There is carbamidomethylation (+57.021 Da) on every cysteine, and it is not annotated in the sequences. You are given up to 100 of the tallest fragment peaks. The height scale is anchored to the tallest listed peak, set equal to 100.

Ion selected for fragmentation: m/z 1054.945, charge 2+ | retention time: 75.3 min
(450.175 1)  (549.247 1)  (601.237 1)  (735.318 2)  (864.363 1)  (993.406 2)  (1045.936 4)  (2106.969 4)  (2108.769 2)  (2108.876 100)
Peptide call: CPQSQECLLEEWVCDR
Confidence: 0.90
Mods: only the fixed ones; Chemical formula: C86H133N25O31S3; Calculated mass: 2107.8761 Da; Bonds covered: 6 of 15; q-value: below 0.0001; Precursor neutral mass: 2107.875 Da; Stretches of unproven order: C1-Q5, E6-L9, C14-R16
Matched peaks: y(3)+ at 450.175, y(4)+ at 549.247, b(5)+ at 601.237, y(5)+ at 735.318, y(6)+ at 864.363, y(7)+ at 993.406, precursor-H2O++ at 1045.936, precursor+ at 2108.876

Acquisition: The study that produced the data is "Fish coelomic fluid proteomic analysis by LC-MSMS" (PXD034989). Digest: trypsin. Which instrument? timsTOF Pro.